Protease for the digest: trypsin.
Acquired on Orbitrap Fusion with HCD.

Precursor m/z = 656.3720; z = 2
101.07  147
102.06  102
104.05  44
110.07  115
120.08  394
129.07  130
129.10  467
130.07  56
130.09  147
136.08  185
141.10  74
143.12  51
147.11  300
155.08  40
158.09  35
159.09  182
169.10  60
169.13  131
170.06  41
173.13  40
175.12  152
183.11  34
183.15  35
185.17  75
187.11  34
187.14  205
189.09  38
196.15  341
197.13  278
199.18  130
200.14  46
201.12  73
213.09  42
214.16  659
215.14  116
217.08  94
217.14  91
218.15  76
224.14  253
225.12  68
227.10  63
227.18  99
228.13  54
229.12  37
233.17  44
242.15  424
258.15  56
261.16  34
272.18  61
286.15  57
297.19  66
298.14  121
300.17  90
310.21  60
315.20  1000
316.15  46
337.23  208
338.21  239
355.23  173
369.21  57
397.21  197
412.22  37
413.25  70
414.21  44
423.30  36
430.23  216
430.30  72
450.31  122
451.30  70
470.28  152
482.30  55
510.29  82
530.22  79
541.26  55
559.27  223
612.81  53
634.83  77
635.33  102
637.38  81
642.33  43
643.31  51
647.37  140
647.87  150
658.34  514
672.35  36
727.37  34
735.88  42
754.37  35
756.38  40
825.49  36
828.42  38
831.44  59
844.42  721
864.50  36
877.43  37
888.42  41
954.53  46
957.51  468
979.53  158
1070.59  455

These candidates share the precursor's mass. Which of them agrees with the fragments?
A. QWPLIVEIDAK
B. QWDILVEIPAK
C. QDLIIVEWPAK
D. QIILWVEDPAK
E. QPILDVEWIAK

D, peptide QIILWVEDPAK. The matched b and y ions number 2 for A, 3 for B, 3 for C, 11 for D and 2 for E.

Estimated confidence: 99%
Peak identities: y3 = 315.20, y7 = 844.42, a2 = 214.16, y6 = 658.34, y8 = 957.51, y1-H2O = 129.10, y9 = 1070.59, b2 = 242.15, y1 = 147.11, b2-H2O = 224.14, b3-NH3 = 338.21, y5 = 559.27, y4 = 430.23, b3-H2O = 337.23, imm W = 159.09, b3 = 355.23, b8-H2O = 979.53, precursor-H2O++ iso1 = 647.87, a1 = 101.07, y1-NH3 = 130.09, precursor-H2O++ = 647.37, int. II-CO = 199.18, b4-H2O = 450.31, imm E = 102.06, int. II = 227.18, int. LW = 300.17, int. WVED = 530.22, y2 = 218.15, int. PA-CO = 141.10, y2-NH3 = 201.12, int. ILW = 413.25, b4-NH3 = 451.30, b2-NH3 = 225.12, y3-H2O = 297.19, int. LW-CO = 272.18, int. PA = 169.10, int. WV = 286.15, y5-H2O = 541.26, y2-H2O = 200.14, int. DP = 213.09, int. VE = 229.12, y4-H2O = 412.22, b7-H2O = 864.50